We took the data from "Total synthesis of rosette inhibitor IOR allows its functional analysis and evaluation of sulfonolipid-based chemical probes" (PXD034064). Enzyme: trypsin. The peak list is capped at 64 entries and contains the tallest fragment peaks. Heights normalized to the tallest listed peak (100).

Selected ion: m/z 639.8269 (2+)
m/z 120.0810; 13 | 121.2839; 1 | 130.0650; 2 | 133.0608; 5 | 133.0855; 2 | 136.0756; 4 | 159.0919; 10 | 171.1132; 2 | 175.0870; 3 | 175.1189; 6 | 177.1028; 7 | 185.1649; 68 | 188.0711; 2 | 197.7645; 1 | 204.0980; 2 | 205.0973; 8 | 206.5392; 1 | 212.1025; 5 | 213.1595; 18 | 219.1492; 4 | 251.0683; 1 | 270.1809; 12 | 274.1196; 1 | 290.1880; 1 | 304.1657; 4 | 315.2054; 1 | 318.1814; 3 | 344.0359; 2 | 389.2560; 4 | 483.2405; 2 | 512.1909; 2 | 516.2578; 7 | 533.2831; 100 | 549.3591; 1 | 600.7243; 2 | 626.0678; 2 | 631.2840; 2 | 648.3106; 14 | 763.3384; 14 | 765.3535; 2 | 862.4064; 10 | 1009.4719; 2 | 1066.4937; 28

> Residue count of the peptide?
Peptide length = 11 residues.

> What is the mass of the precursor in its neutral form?
Using (m/z − 1.00728) × 2, the mass is 1277.639 Da.

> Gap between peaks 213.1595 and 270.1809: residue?
Gap: 57.0214 | Match: glycine (G) | Residue mass: 57.0215

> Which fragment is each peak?
y1 = 175.1189, y4 = 533.2831, y5 = 648.3106, y6 = 763.3384, y7 = 862.4064, y8 = 1009.4719, y9 = 1066.4937, b2 = 213.1595, b3 = 270.1809, y4-NH3 = 516.2578, y5-NH3 = 631.2840, a2 = 185.1649, IG internal = 171.1132, GF-CO internal = 177.1028, GF internal = 205.0973, PN internal = 212.1025, GFV internal = 304.1657, IGF internal = 318.1814, Imm-F = 120.0810

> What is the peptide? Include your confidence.
  VIGFVDDPNFR, 99%

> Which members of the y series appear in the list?
y1, y4, y5, y6, y7, y8 and y9.

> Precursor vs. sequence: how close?
The calculated m/z comes out at 639.8275, for an error of -0.9 ppm.

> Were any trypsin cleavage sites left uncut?
None.

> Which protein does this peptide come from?
Peptidase M14 (GCM10007049_30130, A0A918Q5L1, Echinicola pacifica), residues 818 to 828.